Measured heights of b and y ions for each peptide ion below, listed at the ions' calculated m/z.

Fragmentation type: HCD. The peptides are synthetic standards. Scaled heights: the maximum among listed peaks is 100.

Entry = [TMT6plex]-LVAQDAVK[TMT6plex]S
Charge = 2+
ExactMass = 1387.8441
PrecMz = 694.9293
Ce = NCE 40
106.050, 2 = y1
343.254, 100 = b1
442.323, 60 = b2
463.308, 43 = y2
513.360, 29 = b3
562.376, 13 = y3
633.413, 52 = y4
641.418, 14 = b4
642.408, 15 = b8²⁺
748.440, 15 = y5
756.445, 57 = b5
827.482, 30 = b6
876.499, 11 = y6
926.551, 16 = b7
947.536, 21 = y7
1046.604, 12 = y8
//

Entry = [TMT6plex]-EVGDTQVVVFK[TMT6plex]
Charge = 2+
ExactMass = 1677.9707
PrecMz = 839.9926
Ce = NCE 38
359.213, 100 = b1
376.276, 64 = y1
458.281, 34 = b2
515.303, 15 = b3
523.344, 84 = y2
622.413, 58 = y3
630.330, 96 = b4
721.481, 43 = y4
731.377, 21 = b5
820.549, 15 = y5
859.436, 63 = b6
948.608, 7 = y6
958.504, 52 = b7
1049.656, 17 = y7
1057.573, 41 = b8
1156.641, 22 = b9
1164.683, 2 = y8
1221.704, 9 = y9
1303.710, 5 = b10
1320.772, 6 = y10
//

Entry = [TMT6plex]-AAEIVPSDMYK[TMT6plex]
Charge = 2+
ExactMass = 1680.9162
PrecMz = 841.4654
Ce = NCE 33
301.207, 19 = b1
372.244, 14 = b2
376.276, 27 = y1
501.287, 64 = b3
539.339, 9 = y2
614.371, 58 = b4
670.380, 33 = y3
713.440, 67 = b5
969.491, 100 = y6
1012.551, 14 = b8
1068.560, 20 = y7
1181.644, 6 = y8
1310.686, 5 = y9
//

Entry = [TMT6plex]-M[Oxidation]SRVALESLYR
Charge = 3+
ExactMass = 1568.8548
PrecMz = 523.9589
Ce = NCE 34
175.119, 100 = y1
310.673, 17 = b3²⁺
338.182, 8 = y2
516.789, 8 = b7²⁺
538.298, 42 = y4
553.819, 50 = y9²⁺
560.305, 33 = b8²⁺
597.336, 50 = y10²⁺
616.847, 25 = b9²⁺
667.341, 42 = y5
698.379, 8 = b10²⁺
780.425, 25 = y6
851.462, 17 = y7
950.531, 17 = y8
//

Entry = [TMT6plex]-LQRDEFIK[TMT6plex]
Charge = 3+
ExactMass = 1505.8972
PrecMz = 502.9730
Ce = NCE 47
314.211, 7 = b3²⁺
343.254, 46 = b1
371.724, 28 = b4²⁺
376.276, 100 = y1
436.245, 22 = b5²⁺
471.313, 31 = b2
489.360, 49 = y2
509.780, 7 = b6²⁺
636.428, 20 = y3
742.441, 4 = b4
765.471, 7 = y4
871.484, 6 = b5
880.498, 5 = y5
//

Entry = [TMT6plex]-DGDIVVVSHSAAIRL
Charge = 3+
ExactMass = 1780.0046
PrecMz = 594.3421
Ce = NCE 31
132.102, 8 = y1
345.197, 3 = b1
384.230, 35 = y7²⁺
401.287, 3 = y3
427.746, 34 = y8²⁺
472.324, 10 = y4
477.280, 18 = y9²⁺
517.246, 25 = b3
526.814, 12 = y10²⁺
543.361, 34 = y5
576.317, 9 = b9²⁺
619.833, 15 = b10²⁺
630.330, 34 = b4
630.393, 53 = y6
655.351, 4 = b11²⁺
690.870, 5 = b12²⁺
729.398, 100 = b5
747.412, 5 = b13²⁺
767.452, 46 = y7
825.462, 5 = b14²⁺
828.466, 77 = b6
854.484, 71 = y8
927.535, 20 = b7
953.553, 28 = y9
1014.567, 16 = b8
1052.621, 9 = y10
//

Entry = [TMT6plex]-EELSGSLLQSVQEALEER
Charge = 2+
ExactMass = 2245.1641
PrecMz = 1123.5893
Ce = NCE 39
175.119, 49 = y1
304.162, 57 = y2
359.213, 58 = b1
433.204, 6 = y3
488.255, 100 = b2
546.288, 8 = y4
601.339, 47 = b3
617.325, 39 = y5
688.371, 25 = b4
745.393, 18 = b5
832.425, 51 = b6
874.427, 13 = y7
945.509, 48 = b7
973.495, 10 = y8
1058.593, 32 = b8
1060.527, 22 = y9
1186.652, 19 = b9
1188.585, 15 = y10
1273.684, 8 = b10
1301.670, 14 = y11
1414.754, 9 = y12
1501.786, 7 = y13
1558.807, 9 = y14
1645.839, 8 = y15
1758.923, 4 = y16
//

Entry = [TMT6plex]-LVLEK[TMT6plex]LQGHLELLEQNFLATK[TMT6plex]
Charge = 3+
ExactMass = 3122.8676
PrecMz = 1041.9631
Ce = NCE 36
343.254, 23 = b1
376.276, 30 = y1
442.323, 13 = b2
477.323, 30 = y2
521.357, 6 = b5²⁺
548.361, 37 = y3
555.407, 8 = b3
577.899, 7 = b6²⁺
641.929, 17 = b7²⁺
661.445, 31 = y4
670.439, 15 = b8²⁺
684.449, 8 = b4
738.969, 59 = b9²⁺
795.511, 38 = b10²⁺
808.513, 19 = y5
860.032, 100 = b11²⁺
893.009, 3 = y13²⁺
916.574, 62 = b12²⁺
921.520, 3 = y14²⁺
922.556, 27 = y6
973.116, 33 = b13²⁺
1037.637, 30 = b14²⁺
1050.615, 22 = y7
1101.667, 14 = b15²⁺
1154.791, 6 = b6
1158.688, 21 = b16²⁺
1179.657, 25 = y8
1232.222, 11 = b17²⁺
1282.850, 8 = b7
1288.764, 7 = b18²⁺
1292.741, 18 = y9
1324.283, 5 = b19²⁺
1339.871, 7 = b8
1341.783, 5 = y19²⁺
1391.318, 4 = y20²⁺
1405.825, 12 = y10
1534.868, 12 = y11
1647.952, 4 = y12
//

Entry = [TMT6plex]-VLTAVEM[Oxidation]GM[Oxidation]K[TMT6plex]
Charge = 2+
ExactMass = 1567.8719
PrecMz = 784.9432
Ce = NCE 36
329.239, 100 = b1
376.276, 26 = y1
442.323, 62 = b2
523.311, 2 = y2
543.370, 45 = b3
580.333, 11 = y3
614.407, 48 = b4
713.476, 54 = b5
727.368, 5 = y4
842.518, 41 = b6
856.411, 2 = y5
989.554, 2 = b7
1026.516, 1 = y7
1046.575, 4 = b8
1127.564, 7 = y8
1193.611, 1 = b9
1240.648, 5 = y9
//

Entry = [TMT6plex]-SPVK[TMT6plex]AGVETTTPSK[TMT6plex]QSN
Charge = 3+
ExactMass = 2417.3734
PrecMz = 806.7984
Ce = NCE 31
317.202, 45 = b1
348.151, 2 = y3
435.794, 15 = b4²⁺
445.251, 22 = y6²⁺
471.313, 18 = b5²⁺
495.775, 5 = y7²⁺
499.824, 22 = b6²⁺
513.323, 5 = b3
549.358, 45 = b7²⁺
613.879, 75 = b8²⁺
664.403, 48 = b9²⁺
705.409, 5 = y4
714.927, 58 = b10²⁺
765.451, 100 = b11²⁺
857.493, 2 = b13²⁺
870.581, 2 = b4
889.494, 75 = y6
953.536, 5 = y14²⁺
990.542, 18 = y7
1051.597, 25 = y16²⁺
1091.589, 10 = y8
1192.637, 10 = y9
1321.680, 5 = y10
//

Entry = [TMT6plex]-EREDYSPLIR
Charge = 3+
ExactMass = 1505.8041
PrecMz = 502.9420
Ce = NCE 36
175.119, 38 = y1
249.674, 10 = y4²⁺
258.161, 8 = b2²⁺
288.203, 4 = y2
293.190, 2 = y5²⁺
322.682, 6 = b3²⁺
359.213, 3 = b1
380.195, 100 = b4²⁺
401.287, 6 = y3
461.727, 7 = b5²⁺
498.340, 36 = y4
505.243, 40 = b6²⁺
553.769, 16 = b7²⁺
574.807, 5 = y9²⁺
585.372, 18 = y5
610.311, 40 = b8²⁺
666.854, 7 = b9²⁺
748.435, 38 = y6
759.383, 2 = b4
863.462, 4 = y7
1009.479, 3 = b6
1219.616, 4 = b8
//

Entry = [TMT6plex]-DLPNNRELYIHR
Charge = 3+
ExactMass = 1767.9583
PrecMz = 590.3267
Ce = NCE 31
175.119, 90 = y1
312.178, 8 = y2
345.197, 34 = b1
425.262, 9 = y3
458.281, 41 = b2
470.264, 15 = b6²⁺
534.785, 12 = b7²⁺
550.802, 6 = y8²⁺
588.325, 25 = y4
591.327, 26 = b8²⁺
656.349, 14 = y10²⁺
669.377, 16 = b4
672.859, 71 = b9²⁺
701.409, 25 = y5
712.891, 100 = y11²⁺
729.401, 76 = b10²⁺
783.420, 7 = b5
797.931, 80 = b11²⁺
830.452, 31 = y6
1344.711, 6 = b9
1457.795, 13 = b10
//

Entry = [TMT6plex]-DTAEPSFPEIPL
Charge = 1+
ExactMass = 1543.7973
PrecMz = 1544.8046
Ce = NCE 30
229.155, 3 = y2
345.197, 5 = b1
446.245, 5 = b2
517.282, 10 = b3
568.334, 7 = y5
646.325, 83 = b4
715.403, 2 = y6
743.377, 5 = b5
830.409, 21 = b6
899.487, 13 = y8
977.478, 89 = b7
1028.530, 1 = y9
1074.531, 3 = b8
1203.573, 48 = b9
1316.657, 100 = b10
1413.710, 1 = b11
//

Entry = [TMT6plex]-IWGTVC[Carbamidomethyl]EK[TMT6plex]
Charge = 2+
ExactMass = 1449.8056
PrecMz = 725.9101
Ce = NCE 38
343.254, 100 = b1
376.276, 43 = y1
505.318, 19 = y2
529.334, 24 = b2
586.355, 16 = b3
665.349, 41 = y3
687.403, 22 = b4
764.417, 16 = y4
786.471, 13 = b5
865.465, 10 = y5
922.487, 30 = y6
946.502, 5 = b6
1075.544, 5 = b7
1108.566, 33 = y7
//